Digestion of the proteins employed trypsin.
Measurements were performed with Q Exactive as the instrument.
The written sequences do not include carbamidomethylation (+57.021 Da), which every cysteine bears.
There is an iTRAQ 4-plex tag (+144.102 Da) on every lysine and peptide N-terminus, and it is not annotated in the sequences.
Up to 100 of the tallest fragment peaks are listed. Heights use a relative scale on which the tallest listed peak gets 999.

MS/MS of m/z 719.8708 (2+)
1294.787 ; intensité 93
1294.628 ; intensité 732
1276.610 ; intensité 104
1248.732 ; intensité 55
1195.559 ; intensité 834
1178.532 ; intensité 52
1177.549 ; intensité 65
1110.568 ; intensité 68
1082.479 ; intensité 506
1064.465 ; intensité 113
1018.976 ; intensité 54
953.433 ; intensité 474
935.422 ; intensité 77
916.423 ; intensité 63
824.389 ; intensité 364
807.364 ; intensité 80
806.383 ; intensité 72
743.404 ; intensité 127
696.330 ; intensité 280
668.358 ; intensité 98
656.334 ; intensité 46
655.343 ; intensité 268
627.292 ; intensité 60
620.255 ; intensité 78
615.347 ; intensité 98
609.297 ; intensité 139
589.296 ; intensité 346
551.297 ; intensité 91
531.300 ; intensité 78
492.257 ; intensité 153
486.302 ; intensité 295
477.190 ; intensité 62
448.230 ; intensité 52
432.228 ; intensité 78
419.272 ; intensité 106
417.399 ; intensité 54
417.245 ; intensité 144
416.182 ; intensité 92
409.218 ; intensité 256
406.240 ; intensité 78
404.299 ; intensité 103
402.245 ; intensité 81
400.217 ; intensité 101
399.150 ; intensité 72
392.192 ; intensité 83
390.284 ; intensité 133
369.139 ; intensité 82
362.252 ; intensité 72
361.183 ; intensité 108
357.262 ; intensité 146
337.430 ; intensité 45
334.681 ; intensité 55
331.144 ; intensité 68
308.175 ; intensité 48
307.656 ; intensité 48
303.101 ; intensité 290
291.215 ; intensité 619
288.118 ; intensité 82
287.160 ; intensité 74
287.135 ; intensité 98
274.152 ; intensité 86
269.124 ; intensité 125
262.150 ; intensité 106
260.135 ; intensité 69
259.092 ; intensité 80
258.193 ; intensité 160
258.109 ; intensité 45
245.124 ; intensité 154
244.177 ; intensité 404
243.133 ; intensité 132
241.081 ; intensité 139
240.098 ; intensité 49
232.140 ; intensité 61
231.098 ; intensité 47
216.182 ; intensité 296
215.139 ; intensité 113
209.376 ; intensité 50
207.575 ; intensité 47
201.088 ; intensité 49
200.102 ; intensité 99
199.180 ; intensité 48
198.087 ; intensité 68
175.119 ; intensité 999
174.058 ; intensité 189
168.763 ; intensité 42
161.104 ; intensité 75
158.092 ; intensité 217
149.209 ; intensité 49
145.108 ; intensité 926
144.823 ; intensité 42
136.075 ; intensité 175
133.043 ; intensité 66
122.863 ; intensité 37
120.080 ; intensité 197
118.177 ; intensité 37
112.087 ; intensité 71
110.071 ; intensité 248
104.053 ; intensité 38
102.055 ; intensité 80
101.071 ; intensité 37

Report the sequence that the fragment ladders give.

Taking the precursor at m/z 719.8708 with its charge of 2+, we get a neutral mass of 1437.727 Da.

We read the y series from the C-terminus, starting from water plus a proton (19.018):
y1 175.119: +156.101 = R
y2 262.150: +87.031 = S
y3 409.218: +147.068 = F
y5 609.297: +200.079 = perhaps A + E (order unknown)
y6 696.330: +87.033 = S
y7 824.389: +128.059 = Q
y8 953.433: +129.044 = E
y9 1082.479: +129.046 = E
y10 1195.559: +113.080 = L/I
The gap from the last y ion to the whole peptide (MH+) is 243.18, which corresponds to V with the terminal +144.10

b-ion ladder, read starting at the N-terminus, from a single proton (1.007):
b1 244.177: +243.170 = V with the terminal +144.10
b2 357.262: +113.085 = L/I
b3 486.302: +129.040 = E
b4 615.347: +129.045 = E
b5 743.404: +128.057 = Q

Sequence with mass gaps: VLEEQS(200.079 Da)FSR. I and L are not distinguished.

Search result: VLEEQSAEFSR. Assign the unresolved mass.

Gap 200.079 -> AE (200.080)
Whole peptide: calculated 1437.722 Da, measured 1437.727.

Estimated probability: 99%
Assignments:
mz,ion
175.119,y(1)
262.150,y(2)
409.218,y(3)
609.297,y(5)
696.330,y(6)
824.389,y(7)
953.433,y(8)
1082.479,y(9)
1195.559,y(10)
244.177,b(1)
357.262,b(2)
486.302,b(3)
615.347,b(4)
743.404,b(5)
158.092,y(1)-NH3
245.124,y(2)-NH3
392.192,y(3)-NH3
806.383,y(7)-H2O
807.364,y(7)-NH3
935.422,y(8)-H2O
1064.465,y(9)-H2O
1177.549,y(10)-H2O
1178.532,y(10)-NH3
216.182,a(1)
201.088,internal-AE
215.139,internal-LE-CO
231.098,internal-EE-CO
240.098,internal-EQ-H2O
241.081,internal-EE-H2O
243.133,internal-LE
258.109,internal-EQ
259.092,internal-EE
269.124,internal-QSA-H2O
287.135,internal-QSA
288.118,internal-SAE
101.071,imm(Q)
102.055,imm(E)
112.087,imm(R-NH3)
120.080,imm(F)
145.108,tag ion